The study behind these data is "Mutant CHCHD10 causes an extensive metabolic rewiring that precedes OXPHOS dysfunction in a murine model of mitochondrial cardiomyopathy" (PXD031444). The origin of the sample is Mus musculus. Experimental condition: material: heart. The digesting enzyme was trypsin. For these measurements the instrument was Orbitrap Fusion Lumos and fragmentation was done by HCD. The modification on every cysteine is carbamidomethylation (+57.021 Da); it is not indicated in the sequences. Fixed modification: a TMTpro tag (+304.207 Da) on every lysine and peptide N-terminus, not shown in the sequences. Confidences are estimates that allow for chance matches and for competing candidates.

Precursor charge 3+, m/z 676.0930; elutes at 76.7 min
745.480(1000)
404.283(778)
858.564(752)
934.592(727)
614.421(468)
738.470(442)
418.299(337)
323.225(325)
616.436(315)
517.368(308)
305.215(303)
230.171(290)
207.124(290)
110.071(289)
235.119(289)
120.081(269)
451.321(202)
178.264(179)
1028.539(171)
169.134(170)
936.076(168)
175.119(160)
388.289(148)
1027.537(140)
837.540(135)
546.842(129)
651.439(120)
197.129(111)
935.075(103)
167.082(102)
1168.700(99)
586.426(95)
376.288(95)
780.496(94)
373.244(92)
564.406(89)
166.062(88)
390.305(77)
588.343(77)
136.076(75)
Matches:
  LVVELPHPVSSKL (prob. 0.99)
Molecular formula: C82[13C]14H162N18[15N]4O24
Precursor error: +4.4 ppm
Intensity explained: 59%
Cleavages seen: 10 of 12
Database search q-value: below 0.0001
Protein: Prostaglandin reductase-3 (Ptgr3, Q8BGC4)
Location: 365-377
Order not fixed by the main ion series: P6-H7, K12-L13
Explained peaks: 564.41 -> y2; 651.44 -> y3; 738.47 -> y4; 837.54 -> y5; 934.59 -> y6; 1168.70 -> y8; 418.30 -> b1; 517.37 -> b2; 616.44 -> b3; 745.48 -> b4; 858.56 -> b5; 546.84 -> b7²⁺; 390.31 -> a1; 169.13 -> int. PV-CO; 197.13 -> int. PV; 207.12 -> int. PH-CO; 235.12 -> int. PH; 110.07 -> imm. H; 305.22 -> cleaved tag